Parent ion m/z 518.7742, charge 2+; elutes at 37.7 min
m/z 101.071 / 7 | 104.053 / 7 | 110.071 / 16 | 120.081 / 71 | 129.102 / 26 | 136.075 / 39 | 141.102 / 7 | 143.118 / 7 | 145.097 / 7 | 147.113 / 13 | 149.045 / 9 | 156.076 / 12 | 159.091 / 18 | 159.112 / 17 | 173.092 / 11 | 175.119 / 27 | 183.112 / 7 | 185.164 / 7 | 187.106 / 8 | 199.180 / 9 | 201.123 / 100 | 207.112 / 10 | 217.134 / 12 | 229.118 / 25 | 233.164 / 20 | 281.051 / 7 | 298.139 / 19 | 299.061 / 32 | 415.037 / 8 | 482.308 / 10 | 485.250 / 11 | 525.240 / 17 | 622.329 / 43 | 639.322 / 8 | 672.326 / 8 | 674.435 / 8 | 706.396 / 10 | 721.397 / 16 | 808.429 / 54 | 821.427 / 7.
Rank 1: DLSVSNFVR
Assignment confidence: 0.99
Modifications: none
Explained intensity: 51%
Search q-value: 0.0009
Observed mass: 1035.534 Da
Residues whose order the peaks leave open: D1-L2, S5-V8
Annotation:
F immonium: 120.08
internal SV-CO: 159.11
y1: 175.12
internal SV: 187.11
a2: 201.12
b2: 229.12
b3-H2O: 298.14
y5: 622.33
y6: 721.40
y7: 808.43

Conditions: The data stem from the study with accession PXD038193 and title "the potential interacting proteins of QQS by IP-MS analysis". This sample is of Arabidopsis thaliana origin. The study looks for proteins that interact with QQS in Arabidopsis anthers at flower stages 12-15. Anthers from plants overexpressing tagged QQS (35S:QQS-Flag or 35S:QQS-GFP) and from wild type were immunoprecipitated with anti-FLAG or anti-GFP and analysed by MS. Wild type serves as the background control for each tag. Recorded for this sample: material: anthers; time: flower stage 12-15; genotype: QQS overexpression (35S:QQS-Flag); extract: anti-FLAG immunoprecipitation. The peptides come from proteins digested with trypsin. Acquisition: HCD on LTQ.